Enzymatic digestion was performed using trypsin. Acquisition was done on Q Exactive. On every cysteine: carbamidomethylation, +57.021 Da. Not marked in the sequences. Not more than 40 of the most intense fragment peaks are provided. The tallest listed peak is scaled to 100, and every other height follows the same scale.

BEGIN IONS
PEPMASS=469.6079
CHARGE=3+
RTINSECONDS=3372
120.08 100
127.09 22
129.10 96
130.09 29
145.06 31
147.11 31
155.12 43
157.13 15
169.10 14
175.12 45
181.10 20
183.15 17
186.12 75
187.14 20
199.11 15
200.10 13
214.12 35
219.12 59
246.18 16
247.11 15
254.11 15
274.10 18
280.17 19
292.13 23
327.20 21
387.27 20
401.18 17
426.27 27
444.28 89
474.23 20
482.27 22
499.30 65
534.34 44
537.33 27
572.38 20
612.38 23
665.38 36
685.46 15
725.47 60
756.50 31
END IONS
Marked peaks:
147.11  y1
246.18  y2
444.28  y4
572.38  y5
685.46  y6
756.50  y7
247.11  b2
482.27  b9^2
129.10  y1-H2O
130.09  y1-NH3
426.27  y4-H2O
474.23  b5-CH4SO
219.12  a2
292.13  internal SGF
327.20  internal KPT
120.08  imm(F)
Potential peptides:
* M(+15.99)VSGFIALKPTVK | high, 99%
Modifications: oxidation on M1
Molecular formula: C65H111N15O17S
Explained intensity: 46%
Cleavages seen: 7 of 12
Measured neutral mass: 1405.802 Da